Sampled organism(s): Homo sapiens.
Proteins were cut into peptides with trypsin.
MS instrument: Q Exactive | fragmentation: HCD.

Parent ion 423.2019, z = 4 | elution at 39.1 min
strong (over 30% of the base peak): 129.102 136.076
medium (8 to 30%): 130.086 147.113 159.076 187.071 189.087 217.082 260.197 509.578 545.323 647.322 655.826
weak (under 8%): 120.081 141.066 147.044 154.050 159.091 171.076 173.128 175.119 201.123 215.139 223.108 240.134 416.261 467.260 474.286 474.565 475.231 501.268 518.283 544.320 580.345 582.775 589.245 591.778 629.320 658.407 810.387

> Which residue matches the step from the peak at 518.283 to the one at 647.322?
That is a gap of 129.039, so it matches glutamate (E) (residue mass 129.043).

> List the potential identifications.
YSEKEDKYEEEIK
Probability: 99%

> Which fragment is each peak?
129.102 = y1-H2O, 130.086 = y1-NH3, 136.076 = immonium Y, 147.113 = y1, 189.087 = int. SE-CO, 217.082 = int. SE, 223.108 = a2, 260.197 = y2, 501.268 = int. KEDK, 509.578 = y12^3+, 518.283 = y4, 582.775 = y9-H2O^2+, 591.778 = y9^2+, 647.322 = y5, 655.826 = y10^2+, 810.387 = y6

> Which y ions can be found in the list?
y1, y2, y4, y5, y6, y9, y10 and y12.